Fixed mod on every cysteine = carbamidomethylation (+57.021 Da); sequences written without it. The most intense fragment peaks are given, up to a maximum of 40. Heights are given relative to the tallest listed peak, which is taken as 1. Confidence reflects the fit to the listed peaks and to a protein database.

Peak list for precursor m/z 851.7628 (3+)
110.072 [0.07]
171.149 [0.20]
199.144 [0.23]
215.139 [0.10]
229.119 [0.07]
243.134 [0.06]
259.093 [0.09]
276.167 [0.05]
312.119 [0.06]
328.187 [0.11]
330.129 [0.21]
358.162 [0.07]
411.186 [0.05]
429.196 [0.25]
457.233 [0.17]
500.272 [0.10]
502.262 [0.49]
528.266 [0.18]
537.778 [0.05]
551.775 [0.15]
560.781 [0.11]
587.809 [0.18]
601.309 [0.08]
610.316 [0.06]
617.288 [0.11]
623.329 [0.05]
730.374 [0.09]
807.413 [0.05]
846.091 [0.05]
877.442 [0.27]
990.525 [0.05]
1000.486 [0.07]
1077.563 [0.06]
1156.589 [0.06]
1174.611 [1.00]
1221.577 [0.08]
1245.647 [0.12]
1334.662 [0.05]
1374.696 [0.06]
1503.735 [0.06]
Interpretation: unknown
Measured neutral mass: 2552.267 Da

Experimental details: Source species: Mus musculus. Proximal and distal colonic epithelium of healthy wild-type mice were compared using a combined metabolomics, lipidomics and proteomics workflow. Each colon region was sampled from four mice in three biopsies each. The proteomics data are label-free. Recorded for this sample: genotype: wild type; health: healthy. Proteolytic enzyme: trypsin. MS instrument: Q Exactive HF-X | fragmentation: HCD.